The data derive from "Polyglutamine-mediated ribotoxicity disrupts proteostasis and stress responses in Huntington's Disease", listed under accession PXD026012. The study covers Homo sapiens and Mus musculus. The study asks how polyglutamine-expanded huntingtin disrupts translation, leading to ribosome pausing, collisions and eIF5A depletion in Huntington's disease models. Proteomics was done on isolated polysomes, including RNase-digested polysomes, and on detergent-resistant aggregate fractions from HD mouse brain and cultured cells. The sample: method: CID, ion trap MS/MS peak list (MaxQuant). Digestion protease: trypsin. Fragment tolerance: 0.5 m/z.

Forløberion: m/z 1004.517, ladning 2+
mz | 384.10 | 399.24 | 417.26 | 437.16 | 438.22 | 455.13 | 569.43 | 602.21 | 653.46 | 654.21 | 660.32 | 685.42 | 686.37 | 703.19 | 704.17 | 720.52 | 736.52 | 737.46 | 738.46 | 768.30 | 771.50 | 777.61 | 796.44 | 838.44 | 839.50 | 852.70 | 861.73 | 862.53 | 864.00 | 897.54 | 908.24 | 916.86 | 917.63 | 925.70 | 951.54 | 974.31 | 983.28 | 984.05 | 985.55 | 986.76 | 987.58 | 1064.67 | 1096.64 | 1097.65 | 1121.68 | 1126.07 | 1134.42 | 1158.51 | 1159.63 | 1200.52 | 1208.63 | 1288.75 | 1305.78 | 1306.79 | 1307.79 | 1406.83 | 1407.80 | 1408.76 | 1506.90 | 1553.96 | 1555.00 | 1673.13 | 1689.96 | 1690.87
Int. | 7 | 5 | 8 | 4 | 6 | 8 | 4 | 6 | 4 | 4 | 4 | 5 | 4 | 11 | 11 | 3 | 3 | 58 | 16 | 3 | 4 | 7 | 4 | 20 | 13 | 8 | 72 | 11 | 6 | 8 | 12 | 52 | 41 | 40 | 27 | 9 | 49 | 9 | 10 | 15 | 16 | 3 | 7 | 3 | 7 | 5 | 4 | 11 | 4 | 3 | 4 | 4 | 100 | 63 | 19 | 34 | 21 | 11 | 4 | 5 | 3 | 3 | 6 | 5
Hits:
#1 [Carbamyl]-DQPAFTPSGILTPHALGSR: 80%
Observed mass: 2007.019 Da
Fragment assignments:
- b3, 384.10
- b4-H2O, 437.16
- b4-NH3, 438.22
- b4, 455.13
- b5, 602.21
- y13 2+, 653.46
- b6-H2O, 685.42
- b6, 703.19
- y14 2+, 704.17
- y7-NH3, 720.52
- y7, 737.46
- y7 iso1, 738.46
- y15 2+, 777.61
- y8, 838.44
- y8 iso1, 839.50
- y17-H2O 2+, 852.70
- y17 2+, 861.73
- y18 2+, 925.70
- y9, 951.54
- y10, 1064.67
- y11, 1121.68
- y12, 1208.63
- y13-NH3, 1288.75
- y13, 1305.78
- y13 iso1, 1306.79
- y14, 1406.83
- y14 iso1, 1407.80
- y15, 1553.96
- y15 iso1, 1555.00
- b16, 1689.96
- b16 iso1, 1690.87